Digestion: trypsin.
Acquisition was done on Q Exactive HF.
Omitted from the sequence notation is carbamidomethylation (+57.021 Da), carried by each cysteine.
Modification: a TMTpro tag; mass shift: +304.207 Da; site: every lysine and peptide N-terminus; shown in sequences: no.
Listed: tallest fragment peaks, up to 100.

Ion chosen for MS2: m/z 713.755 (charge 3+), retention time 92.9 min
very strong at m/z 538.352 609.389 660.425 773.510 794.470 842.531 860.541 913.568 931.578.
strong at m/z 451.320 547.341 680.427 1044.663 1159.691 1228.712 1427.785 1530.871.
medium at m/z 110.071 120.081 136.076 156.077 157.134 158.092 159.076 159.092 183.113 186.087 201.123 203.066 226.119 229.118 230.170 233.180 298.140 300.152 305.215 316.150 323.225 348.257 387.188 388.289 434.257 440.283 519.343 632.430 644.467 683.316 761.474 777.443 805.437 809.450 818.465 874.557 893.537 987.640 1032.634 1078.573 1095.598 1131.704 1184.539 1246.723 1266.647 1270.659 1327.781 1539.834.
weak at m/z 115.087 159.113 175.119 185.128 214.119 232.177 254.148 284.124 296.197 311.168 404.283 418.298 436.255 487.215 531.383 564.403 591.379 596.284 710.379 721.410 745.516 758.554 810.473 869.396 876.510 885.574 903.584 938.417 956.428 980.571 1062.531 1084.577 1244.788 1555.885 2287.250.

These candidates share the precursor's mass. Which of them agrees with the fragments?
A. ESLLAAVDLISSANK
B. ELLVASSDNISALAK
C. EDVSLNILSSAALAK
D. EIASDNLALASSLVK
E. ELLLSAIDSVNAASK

ELLLSAIDSVNAASK, listed as E. b and y ions that find a matching peak: 3 for A, 4 for B, 2 for C, 4 for D and 18 for E.

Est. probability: 0.99
Ion assignments: 157.134 internal-AI-CO | 158.092 internal-NA-CO | 159.076 internal-SA | 183.113 internal-LS-H2O | 185.128 internal-AI | 186.087 internal-NA | 201.123 internal-LS | 203.066 internal-DS | 214.119 internal-VN | 229.118 internal-ID | 298.140 internal-IDS-H2O | 305.215 whole tag | 316.150 internal-IDS | 387.188 internal-SAID | 434.257 b1 | 451.320 y1 | 519.343 a2 | 538.352 y2 | 547.341 b2 | 591.379 y3-H2O | 609.389 y3 | 632.430 a3 | 660.425 b3 | 680.427 y4 | 745.516 a4 | 773.510 b4 | 777.443 y5-NH3 | 794.470 y5 | 842.531 b5-H2O | 860.541 b5 | 876.510 y6-NH3 | 893.537 y6 | 903.584 a6 | 913.568 b6-H2O | 931.578 b6 | 980.571 y7 | 1044.663 b7 | 1078.573 y8-NH3 | 1095.598 y8 | 1159.691 b8 | 1228.712 b9-H2O | 1246.723 b9 | 1327.781 b10-H2O | 1530.871 b12